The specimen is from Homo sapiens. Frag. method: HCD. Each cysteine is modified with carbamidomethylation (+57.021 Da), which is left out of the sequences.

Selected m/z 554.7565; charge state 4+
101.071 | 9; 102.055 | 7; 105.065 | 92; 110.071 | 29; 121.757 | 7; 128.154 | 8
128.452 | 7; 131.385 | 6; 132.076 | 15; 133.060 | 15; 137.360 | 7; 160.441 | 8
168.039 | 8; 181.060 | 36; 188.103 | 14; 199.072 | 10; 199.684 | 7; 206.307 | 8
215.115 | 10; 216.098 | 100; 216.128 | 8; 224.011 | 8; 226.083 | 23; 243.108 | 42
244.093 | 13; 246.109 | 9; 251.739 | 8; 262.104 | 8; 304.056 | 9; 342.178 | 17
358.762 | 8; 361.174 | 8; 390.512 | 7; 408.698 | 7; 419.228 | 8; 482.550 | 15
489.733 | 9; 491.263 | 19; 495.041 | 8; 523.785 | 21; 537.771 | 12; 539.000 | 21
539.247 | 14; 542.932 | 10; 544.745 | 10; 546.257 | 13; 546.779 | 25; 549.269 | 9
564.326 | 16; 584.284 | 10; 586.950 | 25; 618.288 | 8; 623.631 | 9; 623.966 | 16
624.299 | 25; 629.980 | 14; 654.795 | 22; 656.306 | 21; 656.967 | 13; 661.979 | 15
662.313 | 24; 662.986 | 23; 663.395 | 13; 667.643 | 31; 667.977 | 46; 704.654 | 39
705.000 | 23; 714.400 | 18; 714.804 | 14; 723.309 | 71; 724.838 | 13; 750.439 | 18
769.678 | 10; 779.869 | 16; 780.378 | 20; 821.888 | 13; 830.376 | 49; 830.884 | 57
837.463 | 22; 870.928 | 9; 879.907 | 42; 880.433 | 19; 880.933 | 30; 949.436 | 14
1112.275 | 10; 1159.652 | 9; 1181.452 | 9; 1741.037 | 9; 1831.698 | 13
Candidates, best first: {"SQNQVTIHSQDQEHGHKEN": "almost certain, 99%"}
Mass error: -1.5 ppm; Intensity explained: 38%; Protein: Semenogelin-2 (SEMG2, Q02383); Location: 326-344
Ions assigned: imm. Q (101.07); imm. E (102.06); imm. H (110.07); y1 (133.06); a2 (188.10); b2-NH3 (199.07); b2 (216.10); y2-H2O (244.09); y2 (262.10); int(NQV) (342.18); y6^2 (361.17); y12^3 (482.55); b9-NH3^2 (489.73); b5-H2O (539.25); y5 (584.28); y15^3 (586.95); y11^2 (654.80); y17^3 (667.64); y17^3 M+1 (667.98); y12-NH3^2 (714.80); y12^2 (723.31); y14^2 (830.38); y14^2 M+1 (830.88); y15^2 (879.91)